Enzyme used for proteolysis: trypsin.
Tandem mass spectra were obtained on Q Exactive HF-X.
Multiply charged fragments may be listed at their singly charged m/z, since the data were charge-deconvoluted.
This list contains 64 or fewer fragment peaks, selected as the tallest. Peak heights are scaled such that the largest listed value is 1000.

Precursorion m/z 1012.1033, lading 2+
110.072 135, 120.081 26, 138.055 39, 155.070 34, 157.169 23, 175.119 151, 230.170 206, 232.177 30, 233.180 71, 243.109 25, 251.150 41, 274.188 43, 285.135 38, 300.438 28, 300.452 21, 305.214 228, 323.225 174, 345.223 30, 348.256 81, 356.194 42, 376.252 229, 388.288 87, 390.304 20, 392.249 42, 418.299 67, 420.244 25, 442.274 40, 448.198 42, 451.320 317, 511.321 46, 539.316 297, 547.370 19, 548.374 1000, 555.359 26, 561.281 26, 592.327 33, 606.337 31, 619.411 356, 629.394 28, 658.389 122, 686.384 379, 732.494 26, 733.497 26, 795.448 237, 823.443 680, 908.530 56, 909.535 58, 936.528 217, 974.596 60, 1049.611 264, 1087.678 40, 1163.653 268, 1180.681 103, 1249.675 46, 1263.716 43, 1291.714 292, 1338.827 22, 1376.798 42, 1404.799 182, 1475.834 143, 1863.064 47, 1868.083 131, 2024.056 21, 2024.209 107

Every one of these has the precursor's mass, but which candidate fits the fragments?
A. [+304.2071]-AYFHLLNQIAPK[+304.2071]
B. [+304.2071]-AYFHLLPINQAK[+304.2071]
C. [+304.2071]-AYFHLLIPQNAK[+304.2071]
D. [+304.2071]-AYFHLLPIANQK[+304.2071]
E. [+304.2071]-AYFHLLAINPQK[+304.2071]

Candidate A: [+304.2071]-AYFHLLNQIAPK[+304.2071]. Ion matches (b and y): 16 for A, 9 for B, 9 for C, 9 for D and 9 for E.

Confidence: 99%
Assigned peaks: 110.072 -> Imm-H, 120.081 -> Imm-F, 243.109 -> int. NQ, 251.150 -> int. HL, 285.135 -> int. FH, 305.214 -> tag ion, 348.256 -> a1, 356.194 -> int. LNQ, 376.252 -> b1, 448.198 -> int. YFH, 451.320 -> y1, 511.321 -> a2, 539.316 -> b2, 548.374 -> y2, 561.281 -> int. YFHL, 619.411 -> y3, 658.389 -> a3, 686.384 -> b3, 732.494 -> y4, 795.448 -> a4, 823.443 -> b4, 908.530 -> a5, 909.535 -> a5 iso1, 936.528 -> b5, 974.596 -> y6, 1049.611 -> b6, 1087.678 -> y7, 1163.653 -> b7, 1263.716 -> a8, 1291.714 -> b8, 1376.798 -> a9, 1404.799 -> b9, 1475.834 -> b10